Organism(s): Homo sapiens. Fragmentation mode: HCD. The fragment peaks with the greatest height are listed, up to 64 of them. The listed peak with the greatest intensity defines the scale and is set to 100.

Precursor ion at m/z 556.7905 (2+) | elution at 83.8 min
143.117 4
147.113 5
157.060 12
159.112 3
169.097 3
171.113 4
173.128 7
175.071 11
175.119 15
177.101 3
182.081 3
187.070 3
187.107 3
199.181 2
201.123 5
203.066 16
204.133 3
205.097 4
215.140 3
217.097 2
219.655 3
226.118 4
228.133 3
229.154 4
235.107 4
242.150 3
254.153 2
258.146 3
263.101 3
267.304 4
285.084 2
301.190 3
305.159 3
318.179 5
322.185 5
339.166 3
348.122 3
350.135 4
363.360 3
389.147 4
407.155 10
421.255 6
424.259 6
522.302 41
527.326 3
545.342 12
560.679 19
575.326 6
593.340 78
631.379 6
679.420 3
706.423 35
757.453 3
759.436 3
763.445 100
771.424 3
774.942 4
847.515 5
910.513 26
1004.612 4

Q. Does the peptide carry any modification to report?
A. No, nothing to report.

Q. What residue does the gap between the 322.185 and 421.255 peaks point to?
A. The observed gap, 99.070, agrees with the residue mass of valine (V), 99.068.

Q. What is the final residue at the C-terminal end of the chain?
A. R (arginine).

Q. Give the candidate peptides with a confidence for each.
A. SDFGLATVFR
Assignment confidence: 0.99
Close rivals: none close

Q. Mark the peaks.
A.
143.117 int(GL-CO)
171.113 int(GL)
173.128 int(TV-CO)
175.071 a2
175.119 y1
177.101 int(FG-CO)
201.123 int(TV)
203.066 b2
205.097 int(FG)
235.107 int(DF-CO)
242.150 int(GLA)
263.101 int(DF)
305.159 y2-NH3
318.179 int(FGL)
322.185 y2
350.135 b3
389.147 b4-H2O
407.155 b4
421.255 y3
522.302 y4
575.326 y5-H2O
593.340 y5
706.423 y6
763.445 y7
910.513 y8

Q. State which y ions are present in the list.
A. y1, y2, y3, y4, y5, y6, y7 and y8.